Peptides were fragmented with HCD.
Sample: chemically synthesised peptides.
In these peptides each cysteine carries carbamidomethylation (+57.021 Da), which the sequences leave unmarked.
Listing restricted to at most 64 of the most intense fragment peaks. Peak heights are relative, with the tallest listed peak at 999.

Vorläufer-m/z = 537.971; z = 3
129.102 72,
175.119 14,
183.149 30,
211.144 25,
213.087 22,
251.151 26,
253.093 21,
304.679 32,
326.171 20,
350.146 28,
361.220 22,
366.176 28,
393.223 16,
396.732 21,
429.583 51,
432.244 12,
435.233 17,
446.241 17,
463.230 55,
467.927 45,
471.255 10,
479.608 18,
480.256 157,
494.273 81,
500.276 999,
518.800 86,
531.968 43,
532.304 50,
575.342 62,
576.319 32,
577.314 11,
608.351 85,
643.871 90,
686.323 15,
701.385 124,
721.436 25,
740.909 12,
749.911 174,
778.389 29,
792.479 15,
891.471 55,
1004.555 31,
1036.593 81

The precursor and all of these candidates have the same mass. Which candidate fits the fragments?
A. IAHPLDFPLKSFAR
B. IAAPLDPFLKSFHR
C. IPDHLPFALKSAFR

C.

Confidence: 0.99
Fragment ions:
500.276: y13+++
749.911: y13++
480.256: y4
701.385: y12++
643.871: y11++
518.800: y9++
608.351: y5
1036.593: y9
575.342: y10++
463.230: b4
891.471: b8
429.583: y11+++
532.304: p-H2O+++ isotope
467.927: y12+++
531.968: p-H2O+++
304.679: y5++
1004.555: b9
183.149: a2
366.176: internal DHL
350.146: internal PDH
251.151: internal HL
721.436: y6
211.144: b2
361.220: y6++
213.087: internal PD
253.093: internal DH
326.171: b3
446.241: b8++
435.233: a4
393.223: y3
792.479: y7
175.119: y1
740.909: y13-H2O++